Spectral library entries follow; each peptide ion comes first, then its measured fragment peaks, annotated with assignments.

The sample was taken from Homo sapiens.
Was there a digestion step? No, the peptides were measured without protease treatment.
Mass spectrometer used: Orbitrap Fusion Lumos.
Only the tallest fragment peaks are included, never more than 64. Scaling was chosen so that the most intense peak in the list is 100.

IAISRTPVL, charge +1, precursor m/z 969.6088
106.527 2
108.937 2
109.069 2
112.961 2
113.165 2
113.631 2
113.851 2
115.094 2
124.918 2
125.531 3
139.485 2
140.105 2
149.031 5
149.039 15
149.056 14
149.063 9
149.071 3
153.114 2
157.133 3 a2
165.314 3
166.185 2
167.150 4
169.133 3
170.225 3
183.564 3
185.128 5 b2
191.754 3
196.653 3
197.127 4
202.118 4
208.016 3
298.211 5 b3
328.160 5
328.222 13 y3
340.197 8
430.271 5
441.243 5
472.433 4
524.283 6
525.322 5
541.347 35 b5
543.157 4
614.398 17 a6
615.398 34
625.367 12 b6-NH3
642.393 24 b6
811.524 19
839.518 19
856.528 16 y8
857.525 100
926.583 86
952.598 64
Est. probability: 98%

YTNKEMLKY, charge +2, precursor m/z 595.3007
129.102 28
136.076 15 immonium Y
165.054 1
182.081 4 y1
192.101 4
237.123 9 a2
242.186 3 internal LK
243.144 1 internal NK
265.118 5 b2
293.149 1 y2-NH3
310.175 11 y2
361.150 1 b3-H2O
423.260 2 y3
502.268 2 internal KEML
503.227 1 internal NKEM
507.255 2 b4
554.299 2 y4
585.787 1
616.311 5
618.287 2 b5-H2O
630.363 2
636.297 4 b5
665.333 1 y5-H2O
683.342 4 y5
709.447 1
717.359 4
744.406 8
749.311 1
767.338 10 b6
811.437 4 y6
835.403 1
845.456 6
852.428 4 a7
862.411 4 b7-H2O
863.397 4 b7-NH3
880.422 32 b7
908.451 2 y7-NH3
925.479 20 y7
960.420 1
990.510 4 b8-H2O
1008.518 14 b8
1026.527 32 y8
1036.500 3
1092.586 2
1143.584 2
1153.569 2
1171.580 16
1189.589 100 prec
Est. probability: 99%

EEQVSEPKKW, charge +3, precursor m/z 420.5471
102.055 5 a1
110.071 7
129.066 6
129.102 17
136.076 19
159.091 16 immonium W
161.002 11
167.081 6
169.949 12
171.076 7
183.112 9
187.960 22
188.070 13
189.086 16 internal SE-CO
189.955 13
195.076 14
200.139 5
205.096 9 y1
213.087 13
217.082 14 internal SE
226.155 18 internal PK
228.927 6
231.097 9 a2
235.118 6
241.081 27 b2-H2O
247.926 15
258.108 4 internal EQ
263.935 48
265.936 14
281.946 32
319.139 9
323.944 5
333.191 16 y2
341.913 15
341.949 40
342.987 5
354.249 13 internal PKK
361.896 5
362.231 11
369.139 28 b3-H2O
403.197 5
405.176 6
416.191 7
461.286 5 y3
486.767 4
491.313 5
492.268 9 y8-H2O++
558.338 100 y4
570.323 4
669.369 18 y5-H2O
774.414 83 y6
780.427 5
798.435 7
839.565 4
857.554 11
873.480 37 y7
966.501 6
983.526 8 y8-H2O
984.512 68 y8-NH3
990.536 5
1065.534 10
1095.546 19
1103.620 26
1178.617 63
Est. probability: 99%